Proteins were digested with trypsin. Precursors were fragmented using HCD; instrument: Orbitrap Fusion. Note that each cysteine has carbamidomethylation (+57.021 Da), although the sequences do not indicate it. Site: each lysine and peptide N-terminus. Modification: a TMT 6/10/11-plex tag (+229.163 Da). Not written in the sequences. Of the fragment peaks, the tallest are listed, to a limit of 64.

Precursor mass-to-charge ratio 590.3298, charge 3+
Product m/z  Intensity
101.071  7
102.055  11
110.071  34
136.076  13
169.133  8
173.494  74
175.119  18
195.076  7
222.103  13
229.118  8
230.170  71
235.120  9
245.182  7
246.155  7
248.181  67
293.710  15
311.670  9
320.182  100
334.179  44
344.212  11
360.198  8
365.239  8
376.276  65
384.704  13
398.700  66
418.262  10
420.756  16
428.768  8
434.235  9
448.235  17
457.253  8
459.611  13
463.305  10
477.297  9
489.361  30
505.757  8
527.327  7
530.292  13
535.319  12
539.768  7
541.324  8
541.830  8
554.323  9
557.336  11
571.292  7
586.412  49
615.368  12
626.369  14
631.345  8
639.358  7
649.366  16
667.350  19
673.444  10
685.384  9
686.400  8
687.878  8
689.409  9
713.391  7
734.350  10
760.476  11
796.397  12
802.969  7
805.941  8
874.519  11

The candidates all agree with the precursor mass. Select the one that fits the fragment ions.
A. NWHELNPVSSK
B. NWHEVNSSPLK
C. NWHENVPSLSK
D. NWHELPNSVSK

Answer: B

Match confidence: 99%
Peak labels:
immonium E 102.055
immonium H 110.071
whole tag 230.170
y(2)^2+ 245.182
y(3)^2+ 293.710
b(3)^2+ 334.179
b(1) 344.212
y(1) 376.276
b(4)^2+ 398.700
b(5)^2+ 448.235
y(2) 489.361
b(2) 530.292
b(7)-H2O^2+ 539.768
y(3) 586.412
a(3) 639.358
b(3) 667.350
y(4) 673.444
y(10)^2+ 713.391
y(5) 760.476
b(4) 796.397
y(6) 874.519